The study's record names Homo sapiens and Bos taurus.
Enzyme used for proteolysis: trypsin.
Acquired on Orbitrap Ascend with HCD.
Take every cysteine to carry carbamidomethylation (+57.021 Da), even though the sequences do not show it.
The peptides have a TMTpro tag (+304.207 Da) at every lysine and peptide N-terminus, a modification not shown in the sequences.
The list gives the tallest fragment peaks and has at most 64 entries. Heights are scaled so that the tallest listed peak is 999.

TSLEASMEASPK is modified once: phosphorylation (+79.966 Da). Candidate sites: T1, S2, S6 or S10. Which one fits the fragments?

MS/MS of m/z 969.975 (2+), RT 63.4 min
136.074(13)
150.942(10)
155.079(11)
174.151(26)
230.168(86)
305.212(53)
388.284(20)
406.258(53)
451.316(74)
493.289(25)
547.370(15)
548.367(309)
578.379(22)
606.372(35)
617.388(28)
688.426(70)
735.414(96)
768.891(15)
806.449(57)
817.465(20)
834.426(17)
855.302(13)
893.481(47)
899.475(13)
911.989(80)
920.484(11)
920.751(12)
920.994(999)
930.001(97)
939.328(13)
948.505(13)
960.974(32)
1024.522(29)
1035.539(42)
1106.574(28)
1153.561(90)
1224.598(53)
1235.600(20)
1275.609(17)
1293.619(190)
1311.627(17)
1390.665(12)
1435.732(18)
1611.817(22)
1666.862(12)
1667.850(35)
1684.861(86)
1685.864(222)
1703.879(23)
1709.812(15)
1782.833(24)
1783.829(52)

The ion evidence from b(6) at 893.481, b(8) at 1153.561 and b(9) at 1224.598 matches a modified S10 and not a modification on S6. Judged by b(4) at 735.414, b(5) at 806.449 and b(8) at 1153.561, the fit is to S10 and not to S2. The site that agrees with b(4) at 735.414, b(5) at 806.449 and b(8) at 1153.561 is S10 and not T1. The site is S10, that is, TSLEASMEAS(+79.97)PK.

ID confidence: 99%
Ions assigned: {"whole tag": 305.212, "b(1)": 406.258, "y(1)": 451.316, "b(2)": 493.289, "y(2)": 548.367, "a(3)": 578.379, "b(3)": 606.372, "y(3)-H3PO4": 617.388, "y(4)-H3PO4": 688.426, "b(4)": 735.414, "b(5)": 806.449, "y(5)-H3PO4": 817.465, "b(6)": 893.481, "parent-H3PO4++": 920.994, "y(6)-H3PO4": 948.505, "parent-H2O++": 960.974, "b(7)": 1024.522, "y(7)-H3PO4": 1035.539, "y(8)-H3PO4": 1106.574, "b(8)": 1153.561, "b(9)": 1224.598, "b(10)-H3PO4": 1293.619, "b(11)-H3PO4": 1390.665, "y(11)-H3PO4": 1435.732}